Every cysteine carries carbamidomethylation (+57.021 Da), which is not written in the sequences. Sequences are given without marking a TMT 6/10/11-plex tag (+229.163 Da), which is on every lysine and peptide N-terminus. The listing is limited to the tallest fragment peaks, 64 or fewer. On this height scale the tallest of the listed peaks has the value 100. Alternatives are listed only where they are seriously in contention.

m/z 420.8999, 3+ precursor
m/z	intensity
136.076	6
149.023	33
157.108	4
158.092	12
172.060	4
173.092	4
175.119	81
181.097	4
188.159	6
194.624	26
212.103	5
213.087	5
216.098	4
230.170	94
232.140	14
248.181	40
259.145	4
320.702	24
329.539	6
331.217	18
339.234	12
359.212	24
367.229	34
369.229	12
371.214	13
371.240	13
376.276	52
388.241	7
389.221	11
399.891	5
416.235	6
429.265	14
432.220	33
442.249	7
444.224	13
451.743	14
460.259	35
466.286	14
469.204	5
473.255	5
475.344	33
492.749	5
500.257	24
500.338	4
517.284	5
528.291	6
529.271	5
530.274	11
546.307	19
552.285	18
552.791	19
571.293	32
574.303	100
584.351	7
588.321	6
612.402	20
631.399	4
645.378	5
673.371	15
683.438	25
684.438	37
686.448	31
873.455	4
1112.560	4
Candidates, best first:
- ETNVAEGRR [confident]
PTMs: only the fixed ones
Chemical formula: C48[13C]4H90N17[15N]O18
Calculated mass: 1259.6785 Da
Matched intensity: 47%
Cleavages seen: 8 of 8
Protein's organism: Homo sapiens
Specificity: one end was not made by the enzyme
Stretches of unproven order: none
Marked peaks:
m/z 175.119: y1
m/z 331.217: y2
m/z 388.241: y3
m/z 194.624: y3(2+)
m/z 517.284: y4
m/z 259.145: y4(2+)
m/z 588.321: y5
m/z 451.743: y8(2+)
m/z 359.212: b1
m/z 460.259: b2
m/z 574.303: b3
m/z 673.371: b4
m/z 873.455: b6
m/z 157.108: y1-18
m/z 158.092: y1-17
m/z 371.214: y3-17
m/z 500.257: y4-17
m/z 571.293: y5-17
m/z 442.249: b2-18
m/z 546.307: a3
m/z 645.378: a4
m/z 230.170: cleaved tag

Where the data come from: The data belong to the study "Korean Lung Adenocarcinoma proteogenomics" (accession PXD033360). Sampled organism(s): Homo sapiens. Sample conditions: material: lung tissue; clinical group: never-smoker lung adenocarcinoma without EGFR or ALK alteration; extract: tryptic peptides, high-pH reversed-phase fraction, global proteome; fraction: 8. The enzyme used for digestion was trypsin. Instrument: Q Exactive (fragmentation by HCD).